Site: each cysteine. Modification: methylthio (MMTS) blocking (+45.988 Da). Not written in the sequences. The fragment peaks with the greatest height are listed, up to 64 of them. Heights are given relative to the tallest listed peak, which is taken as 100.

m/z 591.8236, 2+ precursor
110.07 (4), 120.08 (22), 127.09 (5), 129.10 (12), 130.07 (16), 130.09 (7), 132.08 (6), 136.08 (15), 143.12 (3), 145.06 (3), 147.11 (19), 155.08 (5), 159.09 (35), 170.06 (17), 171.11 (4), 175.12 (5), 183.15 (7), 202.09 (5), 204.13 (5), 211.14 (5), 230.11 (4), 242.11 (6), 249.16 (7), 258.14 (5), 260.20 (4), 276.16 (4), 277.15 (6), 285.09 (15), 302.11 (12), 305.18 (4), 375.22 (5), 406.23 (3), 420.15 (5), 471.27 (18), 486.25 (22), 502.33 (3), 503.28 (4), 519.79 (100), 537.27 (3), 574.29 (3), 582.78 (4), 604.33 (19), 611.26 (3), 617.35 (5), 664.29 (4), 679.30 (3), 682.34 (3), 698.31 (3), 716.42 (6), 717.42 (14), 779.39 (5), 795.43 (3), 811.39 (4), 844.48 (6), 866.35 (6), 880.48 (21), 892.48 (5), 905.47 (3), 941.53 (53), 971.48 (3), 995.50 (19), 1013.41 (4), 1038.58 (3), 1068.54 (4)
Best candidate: SGPPQVDELLK (very high)
Modified residues: none
Precursor mass error: +2.9 ppm
Share of listed intensity explained: 40%
Organism: Rattus norvegicus
Observed mass: 1181.633 Da
Fragment annotation: [(519.79, "y9^2"), (941.53, "y8"), (147.11, "y1"), (471.27, "y8^2"), (129.10, "y1-18"), (130.09, "y1-17"), (716.42, "y6"), (242.11, "b3"), (844.48, "y7"), (617.35, "y5"), (260.20, "y2"), (664.29, "b7-17"), (502.33, "y4"), (145.06, "b2"), (1038.58, "y9"), (682.34, "int. PQVDEL"), (537.27, "int. PPQVD")]
Probably co-isolated: WDYLTQVEK, charge 2, m/z 591.29; its peaks: y2 276.16, b2 302.11, y3 375.22, y4 503.28, y5 604.33, y7 880.48, y8 995.50

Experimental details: Origin (species): Rattus norvegicus. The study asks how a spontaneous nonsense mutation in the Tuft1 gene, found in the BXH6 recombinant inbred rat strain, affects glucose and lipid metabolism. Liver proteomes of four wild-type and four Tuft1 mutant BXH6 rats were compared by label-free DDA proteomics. Conditions of this sample: strain: BXH6 recombinant inbred; material: liver; genotype: Tuft1 nonsense mutant. The sample was digested using trypsin. MS/MS on Orbitrap Exploris 480, fragmentation by HCD.